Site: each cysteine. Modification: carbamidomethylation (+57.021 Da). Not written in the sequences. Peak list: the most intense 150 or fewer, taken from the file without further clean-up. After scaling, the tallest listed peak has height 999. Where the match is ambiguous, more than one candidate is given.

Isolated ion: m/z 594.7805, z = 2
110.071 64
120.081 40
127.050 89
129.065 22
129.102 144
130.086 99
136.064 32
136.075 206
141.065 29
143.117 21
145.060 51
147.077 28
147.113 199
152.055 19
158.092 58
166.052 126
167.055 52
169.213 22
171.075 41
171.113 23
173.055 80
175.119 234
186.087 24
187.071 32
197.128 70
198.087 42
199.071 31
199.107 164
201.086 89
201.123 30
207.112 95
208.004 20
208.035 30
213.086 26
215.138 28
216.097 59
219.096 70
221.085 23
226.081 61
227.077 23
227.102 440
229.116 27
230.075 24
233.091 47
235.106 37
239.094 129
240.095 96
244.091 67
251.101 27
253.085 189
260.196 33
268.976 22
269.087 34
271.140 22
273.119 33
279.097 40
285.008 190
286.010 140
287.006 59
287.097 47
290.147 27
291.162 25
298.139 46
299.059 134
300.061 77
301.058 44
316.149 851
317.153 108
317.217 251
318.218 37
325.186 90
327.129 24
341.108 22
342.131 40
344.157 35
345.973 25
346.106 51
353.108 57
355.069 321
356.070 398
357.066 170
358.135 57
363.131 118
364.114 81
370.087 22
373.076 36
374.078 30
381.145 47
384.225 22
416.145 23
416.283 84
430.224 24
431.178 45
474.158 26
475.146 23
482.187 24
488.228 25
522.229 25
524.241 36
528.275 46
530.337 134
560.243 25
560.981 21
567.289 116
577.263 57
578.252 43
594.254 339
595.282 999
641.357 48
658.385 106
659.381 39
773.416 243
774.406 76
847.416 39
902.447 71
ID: GDNEDQNVGIK
Probability: 0.99
Other contenders: none in contention
Formula: C47H77N15O21
Mass error: +3.9 ppm
Share of listed intensity explained: 16%
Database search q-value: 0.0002
Neutral mass: 1187.546 Da
Stretches of unproven order: G1-D2
What each peak is:
- y1-H2O, 129.10
- y1-NH3, 130.09
- a2, 145.06
- y1, 147.11
- b2, 173.06
- y2, 260.20
- b3-H2O, 269.09
- b3, 287.10
- y3, 317.22
- y3 isotope, 318.22
- b4, 416.15
- y4, 416.28
- y5, 530.34
- y6-NH3, 641.36
- y6, 658.39
- y7, 773.42
- y8, 902.45

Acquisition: The peptides come from proteins digested with trypsin. Fragmentation was carried out by HCD, with Q Exactive as the instrument.